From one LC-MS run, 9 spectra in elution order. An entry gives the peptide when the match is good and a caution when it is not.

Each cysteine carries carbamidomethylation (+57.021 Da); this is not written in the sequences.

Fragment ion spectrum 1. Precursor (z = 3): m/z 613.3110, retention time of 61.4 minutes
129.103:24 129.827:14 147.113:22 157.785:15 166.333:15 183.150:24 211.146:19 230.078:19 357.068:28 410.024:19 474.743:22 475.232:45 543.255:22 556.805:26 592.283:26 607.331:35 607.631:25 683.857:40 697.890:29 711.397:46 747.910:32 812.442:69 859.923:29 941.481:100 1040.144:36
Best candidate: NDNKPLSQETWQHLK (0.99)
Identified fragments: 129.10 (y1-H2O), 147.11 (y1), 183.15 (int. PL-CO), 211.15 (int. PL), 230.08 (b2), 607.63 (prec-NH3+++), 683.86 (y11++), 711.40 (y5), 747.91 (y12++), 812.44 (y6), 941.48 (y7)

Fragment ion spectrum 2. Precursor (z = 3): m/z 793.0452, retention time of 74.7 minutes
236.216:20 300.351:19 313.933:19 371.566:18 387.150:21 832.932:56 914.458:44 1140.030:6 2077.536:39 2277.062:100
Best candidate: VGDDYYSATQNKDGSISINTTK (0.60)
Identified fragments: 387.15 (b4), 832.93 (y16++), 914.46 (y17++)

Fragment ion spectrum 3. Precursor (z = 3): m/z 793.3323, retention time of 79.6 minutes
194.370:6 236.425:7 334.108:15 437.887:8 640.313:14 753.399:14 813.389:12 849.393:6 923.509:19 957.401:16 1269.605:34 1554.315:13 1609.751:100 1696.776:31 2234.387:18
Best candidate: ADM(+15.99)MGCSPGWGCEAVINHQNK (0.80); or ADMM(+15.99)GCSPGWGCEAVINHQNK (0.05)
The fragments leave the site open.
Identified fragments, assuming the first: 334.11 (b3), 640.31 (y5), 753.40 (y6), 923.51 (y8), 1269.61 (y11), 1609.75 (y14), 1696.78 (y15)

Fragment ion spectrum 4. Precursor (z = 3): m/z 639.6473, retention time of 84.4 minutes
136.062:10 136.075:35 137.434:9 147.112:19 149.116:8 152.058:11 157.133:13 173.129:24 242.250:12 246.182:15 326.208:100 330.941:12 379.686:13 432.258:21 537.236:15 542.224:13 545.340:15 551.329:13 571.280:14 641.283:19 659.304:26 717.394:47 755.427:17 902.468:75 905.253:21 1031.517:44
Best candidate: VTDGSGAAVQEGQGDLWVK (0.90)
Identified fragments: 147.11 (y1), 173.13 (a2), 246.18 (y2), 432.26 (y3), 545.34 (y4), 571.28 (y10-H2O++), 641.28 (b8-H2O), 659.30 (b8), 717.39 (y6), 902.47 (y8), 1031.52 (y9)

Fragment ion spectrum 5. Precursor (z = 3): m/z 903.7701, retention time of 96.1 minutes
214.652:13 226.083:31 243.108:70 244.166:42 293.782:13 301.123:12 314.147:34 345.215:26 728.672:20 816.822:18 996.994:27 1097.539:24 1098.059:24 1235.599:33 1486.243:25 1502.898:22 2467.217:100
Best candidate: NQASDWQQYNIKQDGDNFVLTPK (0.60)
Identified fragments: 226.08 (b2-NH3), 243.11 (b2), 244.17 (y2), 314.15 (b3), 345.22 (y3), 1097.54 (y18++), 2467.22 (y21)

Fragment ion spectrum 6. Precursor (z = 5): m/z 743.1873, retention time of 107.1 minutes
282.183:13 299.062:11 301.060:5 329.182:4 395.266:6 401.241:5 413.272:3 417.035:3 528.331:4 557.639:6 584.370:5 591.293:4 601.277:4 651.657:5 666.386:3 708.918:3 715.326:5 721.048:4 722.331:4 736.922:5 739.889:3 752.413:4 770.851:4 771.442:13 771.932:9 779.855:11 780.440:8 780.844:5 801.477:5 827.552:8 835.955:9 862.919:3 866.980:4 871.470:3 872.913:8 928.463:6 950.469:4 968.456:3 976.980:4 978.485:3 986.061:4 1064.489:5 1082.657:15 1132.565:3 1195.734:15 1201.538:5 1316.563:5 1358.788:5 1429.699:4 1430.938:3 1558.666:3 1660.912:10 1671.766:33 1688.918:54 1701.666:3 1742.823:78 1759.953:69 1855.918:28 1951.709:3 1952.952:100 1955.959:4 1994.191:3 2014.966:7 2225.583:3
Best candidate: LRAANKFPAIIYGGSEAPIAIELDHDQVMNMQAK (0.99)
Identified fragments: 282.18 (int. PAI), 329.18 (y3-NH3), 395.27 (int. PAII), 401.24 (b7++), 591.29 (y5), 601.28 (y10++), 651.66 (y17+++), 715.33 (y12++), 722.33 (y6), 736.92 (b14++), 770.85 (y13-H2O++), 771.44 (b15-H2O++), 771.93 (b15-NH3++), 779.86 (y13++), 780.44 (b15++), 801.48 (b7), 835.96 (b16-H2O++), 862.92 (y15-H2O++), 871.47 (b17-H2O++), 928.46 (y16++), 968.46 (y17-NH3++), 976.98 (y17++), 1064.49 (y9), 1082.66 (b10), 1195.73 (b11), 1201.54 (y10), 1316.56 (y11), 1358.79 (b12), 1660.91 (a16), 1671.77 (y14), 1688.92 (b16), 1742.82 (y15), 1759.95 (b17), 1855.92 (y16), 1952.95 (y17)

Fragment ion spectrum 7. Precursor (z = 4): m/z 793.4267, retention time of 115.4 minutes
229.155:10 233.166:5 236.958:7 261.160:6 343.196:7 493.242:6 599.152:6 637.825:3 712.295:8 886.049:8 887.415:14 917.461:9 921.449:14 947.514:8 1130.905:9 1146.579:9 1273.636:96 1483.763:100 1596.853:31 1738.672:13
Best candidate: FINTMSQVPTITQLLPLPASEDDDLKRK (0.60)
Identified fragments: 233.17 (a2), 261.16 (b2), 343.20 (int. ITQ), 921.45 (b8), 1273.64 (y11), 1483.76 (y13), 1596.85 (y14)

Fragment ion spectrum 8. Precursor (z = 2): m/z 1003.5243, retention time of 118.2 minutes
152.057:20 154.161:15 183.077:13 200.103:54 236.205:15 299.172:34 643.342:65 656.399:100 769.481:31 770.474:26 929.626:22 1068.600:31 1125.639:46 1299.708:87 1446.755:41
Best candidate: AQVFNFSSGPAMLPAEVLK (0.90)
Identified fragments: 183.08 (b2-NH3), 200.10 (b2), 299.17 (b3), 656.40 (y6), 769.48 (y7), 1068.60 (y10), 1125.64 (y11), 1299.71 (y13), 1446.76 (y14)

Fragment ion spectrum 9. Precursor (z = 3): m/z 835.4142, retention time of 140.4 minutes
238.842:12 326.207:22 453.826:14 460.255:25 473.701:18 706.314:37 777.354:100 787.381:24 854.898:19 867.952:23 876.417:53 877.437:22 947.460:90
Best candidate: ASGANSILTELSNEAVAVAMDDAVR (0.60)
Identified fragments: 460.26 (y4), 706.31 (y6), 777.35 (y7), 876.42 (y8), 947.46 (y9)

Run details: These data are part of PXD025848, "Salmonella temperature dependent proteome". Origin (species): Salmonella enterica subsp. enterica serovar Typhimurium str. 14028S. The protease used was trypsin. Instrument | Q Exactive.